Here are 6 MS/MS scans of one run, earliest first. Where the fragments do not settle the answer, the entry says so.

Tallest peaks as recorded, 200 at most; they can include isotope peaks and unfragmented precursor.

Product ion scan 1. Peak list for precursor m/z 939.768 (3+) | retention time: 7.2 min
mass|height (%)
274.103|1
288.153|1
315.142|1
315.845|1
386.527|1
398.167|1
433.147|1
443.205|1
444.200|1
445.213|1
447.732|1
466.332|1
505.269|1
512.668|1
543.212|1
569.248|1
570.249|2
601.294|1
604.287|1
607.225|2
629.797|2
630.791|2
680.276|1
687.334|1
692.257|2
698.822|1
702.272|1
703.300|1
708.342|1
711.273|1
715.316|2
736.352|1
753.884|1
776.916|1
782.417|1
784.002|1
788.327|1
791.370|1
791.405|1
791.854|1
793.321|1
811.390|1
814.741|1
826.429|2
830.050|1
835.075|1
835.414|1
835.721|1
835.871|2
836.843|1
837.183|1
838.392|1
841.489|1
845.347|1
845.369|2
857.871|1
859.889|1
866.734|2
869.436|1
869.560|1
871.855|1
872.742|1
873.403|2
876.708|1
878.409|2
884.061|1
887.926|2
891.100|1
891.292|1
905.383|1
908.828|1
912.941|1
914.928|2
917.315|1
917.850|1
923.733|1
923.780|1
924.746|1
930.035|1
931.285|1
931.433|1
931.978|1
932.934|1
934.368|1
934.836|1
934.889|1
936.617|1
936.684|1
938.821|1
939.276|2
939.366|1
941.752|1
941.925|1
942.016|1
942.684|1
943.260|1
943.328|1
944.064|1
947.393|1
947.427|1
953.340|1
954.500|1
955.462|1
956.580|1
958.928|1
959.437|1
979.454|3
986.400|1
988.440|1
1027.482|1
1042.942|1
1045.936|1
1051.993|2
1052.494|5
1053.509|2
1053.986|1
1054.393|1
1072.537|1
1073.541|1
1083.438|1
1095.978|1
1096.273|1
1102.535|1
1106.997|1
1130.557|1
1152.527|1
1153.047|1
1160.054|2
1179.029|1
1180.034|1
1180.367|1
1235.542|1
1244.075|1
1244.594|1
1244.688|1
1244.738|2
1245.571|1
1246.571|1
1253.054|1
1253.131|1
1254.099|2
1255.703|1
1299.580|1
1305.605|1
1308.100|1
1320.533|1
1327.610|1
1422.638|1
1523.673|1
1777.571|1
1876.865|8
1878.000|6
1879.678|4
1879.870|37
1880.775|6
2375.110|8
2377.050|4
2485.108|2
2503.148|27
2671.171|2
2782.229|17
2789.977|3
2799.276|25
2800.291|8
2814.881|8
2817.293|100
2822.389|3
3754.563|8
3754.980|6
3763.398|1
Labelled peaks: 315.142 = b2 | 443.205 = b3 | 629.797 = y10(2+) | 708.342 = y5 | 715.316 = b6 | 835.871 = b14-H2O(2+) | 845.369 = b7-NH3 | 873.403 = b15(2+) | 959.437 = y7 | 1051.993 = y17(2+) | 1072.537 = y8 | 1073.541 = y8 M+1 | 1102.535 = y18(2+) | 1179.029 = y20-H2O(2+) | 1422.638 = b12 | 2375.110 = y20 | 2485.108 = y21-H2O | 2503.148 = y21 | 2671.171 = b22 | 2817.293 = parent
Suggested sequence: WQQGNTFTC(+57.02)SVLHEGLHNHH(+57.02)TEK
How sure: less likely
Could also be: WQQGNTFTC(+57.02)SVLHEGLHNH(+57.02)HTEK, less likely; WQQGNTFTC(+57.02)SVLHEGLH(+57.02)NHHTEK, less likely; WQQGNTFTC(+57.02)SVLHEGLHNHHTE(+57.02)K, less likely
Measured neutral mass: 2816.282 Da

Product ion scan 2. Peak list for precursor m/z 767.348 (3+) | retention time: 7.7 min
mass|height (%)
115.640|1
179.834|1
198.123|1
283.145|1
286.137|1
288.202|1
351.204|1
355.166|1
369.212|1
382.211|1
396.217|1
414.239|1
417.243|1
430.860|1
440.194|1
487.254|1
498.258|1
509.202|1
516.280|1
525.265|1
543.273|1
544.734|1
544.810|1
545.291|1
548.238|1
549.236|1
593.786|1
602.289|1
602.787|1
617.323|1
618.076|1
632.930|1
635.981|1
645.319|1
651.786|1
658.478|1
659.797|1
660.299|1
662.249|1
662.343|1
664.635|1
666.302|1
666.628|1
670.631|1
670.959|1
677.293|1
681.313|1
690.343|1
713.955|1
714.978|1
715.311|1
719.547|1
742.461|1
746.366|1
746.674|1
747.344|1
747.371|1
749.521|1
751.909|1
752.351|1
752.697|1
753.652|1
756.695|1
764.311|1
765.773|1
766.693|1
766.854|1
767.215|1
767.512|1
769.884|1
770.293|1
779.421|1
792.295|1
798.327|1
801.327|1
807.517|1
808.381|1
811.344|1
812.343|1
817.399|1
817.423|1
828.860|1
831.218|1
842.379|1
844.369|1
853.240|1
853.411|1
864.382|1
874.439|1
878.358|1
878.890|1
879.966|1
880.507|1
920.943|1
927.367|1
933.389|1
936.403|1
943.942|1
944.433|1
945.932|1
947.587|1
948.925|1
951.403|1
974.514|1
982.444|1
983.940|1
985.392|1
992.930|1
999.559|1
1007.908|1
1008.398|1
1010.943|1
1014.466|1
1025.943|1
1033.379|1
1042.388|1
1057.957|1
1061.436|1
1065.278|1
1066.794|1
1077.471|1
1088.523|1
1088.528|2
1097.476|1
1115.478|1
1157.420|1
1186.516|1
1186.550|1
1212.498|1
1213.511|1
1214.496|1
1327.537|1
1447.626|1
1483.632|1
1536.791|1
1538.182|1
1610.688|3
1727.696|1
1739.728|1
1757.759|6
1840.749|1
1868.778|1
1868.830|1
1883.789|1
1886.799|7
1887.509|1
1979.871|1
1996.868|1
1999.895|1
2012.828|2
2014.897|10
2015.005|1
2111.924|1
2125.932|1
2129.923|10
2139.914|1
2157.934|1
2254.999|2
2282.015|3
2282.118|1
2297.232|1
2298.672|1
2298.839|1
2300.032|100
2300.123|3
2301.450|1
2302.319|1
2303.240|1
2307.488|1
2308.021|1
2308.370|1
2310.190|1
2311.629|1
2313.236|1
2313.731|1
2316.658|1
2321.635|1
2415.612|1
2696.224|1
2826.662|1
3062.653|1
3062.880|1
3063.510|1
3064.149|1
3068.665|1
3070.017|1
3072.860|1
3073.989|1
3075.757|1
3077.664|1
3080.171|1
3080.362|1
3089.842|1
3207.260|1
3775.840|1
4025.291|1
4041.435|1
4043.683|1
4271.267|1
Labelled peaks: 286.137 = b2 | 288.202 = y2 | 417.243 = y3 | 487.254 = y8(2+) | 525.265 = b4-H2O | 543.273 = b4 | 549.236 = b8(2+) | 617.323 = y5 | 659.797 = y11(2+) | 660.299 = y11(2+) M+1 | 690.343 = b5 | 746.366 = y6 | 747.371 = y6 M+1 | 817.399 = y7 | 853.411 = b6 | 933.389 = b15-H2O(2+) | 982.444 = b7 | 1088.528 = y9 | 1097.476 = b8 | 1212.498 = b9 | 1327.537 = b10 | 1447.626 = y12 | 1483.632 = b11 | 1610.688 = y13 | 1757.759 = y14 | 1868.778 = y15-H2O | 1883.789 = b15 | 1886.799 = y15 | 1996.868 = y16-H2O | 2012.828 = b16 | 2014.897 = y16 | 2111.924 = y17-H2O | 2125.932 = b17 | 2129.923 = y17 | 2300.032 = parent
Suggested sequence: (+57.02)-LDKEFYEDDDRAEAEEIR
How sure: about even
Could also be: none found
Measured neutral mass: 2299.022 Da

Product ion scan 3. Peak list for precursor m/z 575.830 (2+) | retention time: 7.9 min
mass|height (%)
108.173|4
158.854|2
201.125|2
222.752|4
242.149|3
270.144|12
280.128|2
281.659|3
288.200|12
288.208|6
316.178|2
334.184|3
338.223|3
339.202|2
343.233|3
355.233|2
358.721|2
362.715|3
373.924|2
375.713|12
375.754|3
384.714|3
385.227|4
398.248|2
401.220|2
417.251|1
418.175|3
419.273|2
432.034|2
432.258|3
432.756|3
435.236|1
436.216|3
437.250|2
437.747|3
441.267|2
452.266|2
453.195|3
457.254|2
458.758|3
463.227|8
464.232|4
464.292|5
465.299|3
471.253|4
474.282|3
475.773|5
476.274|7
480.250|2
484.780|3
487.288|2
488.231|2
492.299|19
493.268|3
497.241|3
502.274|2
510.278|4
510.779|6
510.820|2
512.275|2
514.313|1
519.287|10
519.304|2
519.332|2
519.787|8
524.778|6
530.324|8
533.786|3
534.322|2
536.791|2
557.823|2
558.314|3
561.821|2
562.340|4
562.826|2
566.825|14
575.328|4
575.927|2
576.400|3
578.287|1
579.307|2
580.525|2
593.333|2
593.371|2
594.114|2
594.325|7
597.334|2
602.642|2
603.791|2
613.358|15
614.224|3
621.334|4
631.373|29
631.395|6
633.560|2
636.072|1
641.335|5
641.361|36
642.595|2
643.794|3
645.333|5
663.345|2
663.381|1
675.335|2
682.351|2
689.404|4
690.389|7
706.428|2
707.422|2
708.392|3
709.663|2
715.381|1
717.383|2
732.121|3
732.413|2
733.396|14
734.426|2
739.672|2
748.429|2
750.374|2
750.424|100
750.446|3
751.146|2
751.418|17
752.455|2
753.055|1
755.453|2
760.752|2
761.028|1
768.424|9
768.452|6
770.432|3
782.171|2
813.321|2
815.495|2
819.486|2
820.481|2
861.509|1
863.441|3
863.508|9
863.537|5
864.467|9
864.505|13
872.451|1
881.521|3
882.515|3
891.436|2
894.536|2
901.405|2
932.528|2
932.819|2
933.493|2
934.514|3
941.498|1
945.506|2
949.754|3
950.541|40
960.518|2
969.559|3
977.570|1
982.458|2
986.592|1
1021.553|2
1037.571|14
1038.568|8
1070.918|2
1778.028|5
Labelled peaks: 201.125 = b2 | 270.144 = b3-H2O | 288.200 = y2 | 316.178 = int. LHT(-18.01)-H2O | 334.184 = int. LHT(-18.01) | 375.713 = y6(2+) | 417.251 = y3 | 432.258 = y7(2+) | 463.227 = int. HT(-18.01)LE | 464.232 = int. HT(-18.01)LE M+1 | 475.773 = y8(2+) | 510.278 = y9-H2O(2+) | 510.779 = y9-NH3(2+) | 519.287 = y9(2+) | 519.787 = y9(2+) M+1 | 530.324 = y4 | 566.825 = parent-H2O(2+) | 613.358 = y5 | 621.334 = b6 | 732.413 = y6-H2O | 733.396 = y6-NH3 | 734.426 = b7 | 750.424 = y6 | 863.508 = y7 | 932.528 = y8-H2O | 950.541 = y8 | 1037.571 = y9 | 1038.568 = y9 M+1
Suggested sequence: LSSLHT(-18.01)LELR
How sure: more likely than not
Could also be: none found
Measured neutral mass: 1149.645 Da

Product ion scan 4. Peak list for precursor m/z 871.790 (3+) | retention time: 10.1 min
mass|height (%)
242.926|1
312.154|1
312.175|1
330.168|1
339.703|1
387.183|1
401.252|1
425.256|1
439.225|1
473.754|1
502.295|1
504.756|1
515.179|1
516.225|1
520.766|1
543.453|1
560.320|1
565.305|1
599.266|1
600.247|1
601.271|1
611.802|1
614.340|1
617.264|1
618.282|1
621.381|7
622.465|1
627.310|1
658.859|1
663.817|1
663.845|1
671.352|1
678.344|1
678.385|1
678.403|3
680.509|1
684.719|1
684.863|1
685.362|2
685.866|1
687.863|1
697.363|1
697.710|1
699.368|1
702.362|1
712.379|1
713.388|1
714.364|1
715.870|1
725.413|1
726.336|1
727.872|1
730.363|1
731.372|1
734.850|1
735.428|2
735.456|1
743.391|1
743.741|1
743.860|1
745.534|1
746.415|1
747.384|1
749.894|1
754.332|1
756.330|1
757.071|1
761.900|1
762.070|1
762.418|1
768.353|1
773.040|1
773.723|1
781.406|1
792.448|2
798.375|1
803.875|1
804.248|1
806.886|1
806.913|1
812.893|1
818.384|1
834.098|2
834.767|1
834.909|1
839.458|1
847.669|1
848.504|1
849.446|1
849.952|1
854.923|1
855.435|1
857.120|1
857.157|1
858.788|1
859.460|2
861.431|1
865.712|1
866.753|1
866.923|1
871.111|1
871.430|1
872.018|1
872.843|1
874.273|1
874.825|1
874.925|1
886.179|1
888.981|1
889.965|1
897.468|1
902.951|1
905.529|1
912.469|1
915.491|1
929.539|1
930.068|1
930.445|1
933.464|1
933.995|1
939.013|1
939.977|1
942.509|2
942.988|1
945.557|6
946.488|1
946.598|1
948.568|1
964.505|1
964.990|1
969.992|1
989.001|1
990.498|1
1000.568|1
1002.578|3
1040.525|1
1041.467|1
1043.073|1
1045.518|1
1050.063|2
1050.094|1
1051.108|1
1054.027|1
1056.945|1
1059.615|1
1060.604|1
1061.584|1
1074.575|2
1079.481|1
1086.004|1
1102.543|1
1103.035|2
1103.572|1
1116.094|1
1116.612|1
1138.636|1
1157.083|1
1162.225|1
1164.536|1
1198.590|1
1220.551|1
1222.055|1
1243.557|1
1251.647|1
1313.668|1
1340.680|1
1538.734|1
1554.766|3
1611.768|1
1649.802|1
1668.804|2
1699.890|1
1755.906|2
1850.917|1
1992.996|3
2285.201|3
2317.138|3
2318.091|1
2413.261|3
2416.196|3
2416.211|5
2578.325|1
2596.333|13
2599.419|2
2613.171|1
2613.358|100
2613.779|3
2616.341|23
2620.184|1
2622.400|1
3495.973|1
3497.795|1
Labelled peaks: 312.154 = b3-H2O | 312.175 = y2 | 330.168 = b3 | 387.183 = b4 | 425.256 = y3 | 516.225 = b5 | 599.266 = b6-H2O | 614.340 = y10-H2O(2+) | 621.381 = y5 | 658.859 = y11(2+) | 684.863 = b13(2+) | 702.362 = a7 | 715.870 = y12(2+) | 730.363 = b7 | 731.372 = b7 M+1 | 735.428 = y6 | 762.070 = y20(3+) | 834.098 = y22(3+) | 834.909 = b15(2+) | 848.504 = y7 | 874.925 = b16-NH3(2+) | 933.995 = y16-NH3(2+) | 939.977 = b17(2+) | 942.509 = y16(2+) | 945.557 = y8 | 1045.518 = b19(2+) | 1059.615 = y9 | 1198.590 = y21-NH3(2+) | 1554.766 = b14 | 1668.804 = b15 | 1755.906 = y15 | 1992.996 = b18 | 2285.201 = b21-NH3 | 2413.261 = y21 | 2613.358 = parent
Suggested sequence: LSEGETIKPVENAE(+57.02)NPLNPVIHR
How sure: less likely
Could also be: LSEGETIKPVE(+57.02)NAENPLNPVIHR, less likely
Measured neutral mass: 2612.348 Da

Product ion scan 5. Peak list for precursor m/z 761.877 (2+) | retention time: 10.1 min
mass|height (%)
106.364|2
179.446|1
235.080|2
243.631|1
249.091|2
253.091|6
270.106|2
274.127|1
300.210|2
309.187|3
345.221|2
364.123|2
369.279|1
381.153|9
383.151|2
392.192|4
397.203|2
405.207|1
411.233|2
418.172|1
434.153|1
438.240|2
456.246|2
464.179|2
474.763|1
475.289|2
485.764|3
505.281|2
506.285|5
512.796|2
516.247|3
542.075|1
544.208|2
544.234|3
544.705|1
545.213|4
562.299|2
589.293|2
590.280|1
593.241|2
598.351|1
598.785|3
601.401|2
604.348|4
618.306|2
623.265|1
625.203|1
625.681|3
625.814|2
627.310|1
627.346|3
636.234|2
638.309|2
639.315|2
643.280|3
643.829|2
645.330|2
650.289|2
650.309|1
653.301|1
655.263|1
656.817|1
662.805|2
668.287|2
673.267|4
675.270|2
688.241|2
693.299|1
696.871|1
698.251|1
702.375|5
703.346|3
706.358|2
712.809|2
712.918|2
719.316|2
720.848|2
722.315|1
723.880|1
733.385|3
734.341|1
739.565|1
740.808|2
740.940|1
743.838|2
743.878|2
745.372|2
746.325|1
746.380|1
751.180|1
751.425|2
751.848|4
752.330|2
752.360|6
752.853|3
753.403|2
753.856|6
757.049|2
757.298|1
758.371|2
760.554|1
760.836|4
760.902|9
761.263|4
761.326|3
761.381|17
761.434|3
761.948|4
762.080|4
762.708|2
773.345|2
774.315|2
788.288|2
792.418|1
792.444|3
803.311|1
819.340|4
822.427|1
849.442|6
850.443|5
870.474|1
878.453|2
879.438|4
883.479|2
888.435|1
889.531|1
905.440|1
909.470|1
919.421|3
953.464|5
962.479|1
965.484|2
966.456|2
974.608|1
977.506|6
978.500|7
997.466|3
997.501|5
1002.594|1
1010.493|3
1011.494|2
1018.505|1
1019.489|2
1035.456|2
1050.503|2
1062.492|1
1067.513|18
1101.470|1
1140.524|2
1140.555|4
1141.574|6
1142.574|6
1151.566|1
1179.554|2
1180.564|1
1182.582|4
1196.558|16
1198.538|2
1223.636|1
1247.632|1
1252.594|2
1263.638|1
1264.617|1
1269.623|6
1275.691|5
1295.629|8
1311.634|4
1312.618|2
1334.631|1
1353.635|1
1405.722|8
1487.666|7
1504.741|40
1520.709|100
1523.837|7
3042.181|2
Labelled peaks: no ion series assigned
Suggested sequence: unidentified
Measured neutral mass: 1521.739 Da

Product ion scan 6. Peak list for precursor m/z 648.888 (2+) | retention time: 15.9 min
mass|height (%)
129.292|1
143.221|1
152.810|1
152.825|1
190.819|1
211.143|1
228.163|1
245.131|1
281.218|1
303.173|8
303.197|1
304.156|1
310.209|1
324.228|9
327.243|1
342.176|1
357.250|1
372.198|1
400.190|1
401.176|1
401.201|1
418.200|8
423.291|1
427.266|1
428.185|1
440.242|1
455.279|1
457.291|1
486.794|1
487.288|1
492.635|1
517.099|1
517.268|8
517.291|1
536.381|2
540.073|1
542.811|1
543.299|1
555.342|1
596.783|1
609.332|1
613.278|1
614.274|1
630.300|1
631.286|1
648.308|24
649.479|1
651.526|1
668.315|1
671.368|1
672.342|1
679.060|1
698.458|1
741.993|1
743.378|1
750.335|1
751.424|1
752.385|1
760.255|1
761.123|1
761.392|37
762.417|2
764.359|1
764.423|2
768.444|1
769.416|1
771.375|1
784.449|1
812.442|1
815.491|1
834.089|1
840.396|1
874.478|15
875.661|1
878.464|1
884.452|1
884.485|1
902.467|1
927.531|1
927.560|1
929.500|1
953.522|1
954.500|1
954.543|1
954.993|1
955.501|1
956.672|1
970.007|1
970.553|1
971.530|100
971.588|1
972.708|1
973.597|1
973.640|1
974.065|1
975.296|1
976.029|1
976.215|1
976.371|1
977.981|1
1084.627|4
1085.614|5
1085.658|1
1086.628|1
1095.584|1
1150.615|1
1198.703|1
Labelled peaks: 211.143 = int. IP | 245.131 = int. IM | 303.173 = y3 | 324.228 = int. LIP | 400.190 = y4-H2O | 401.176 = y4-NH3 | 418.200 = y4 | 423.291 = b4 | 517.268 = y5 | 536.381 = b5 | 542.811 = y10(2+) | 631.286 = y6-NH3 | 761.392 = y7 | 874.478 = y8 | 954.500 = y9-NH3 | 971.530 = y9 | 1084.627 = y10
Suggested sequence: VLIPIIMVN(+0.98)GAR
How sure: almost certain
Could also be: none found
PTMs: deamidation on N9 | Explained intensity: 70% | Measured neutral mass: 1295.761 Da

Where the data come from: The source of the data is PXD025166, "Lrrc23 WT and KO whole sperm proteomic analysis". The analysed material came from Mus musculus. The study asks how loss of LRRC23, a protein needed to stabilise the sperm axoneme, changes the sperm proteome. Whole sperm from Lrrc23 wild-type and knockout mice were compared by label-free proteomics, one run per genotype. Recorded for this sample: material: sperm; genotype: wild type; extract: urea lysate, trypsin digest. Proteins were digested with trypsin. Source instrument: timsTOF Pro.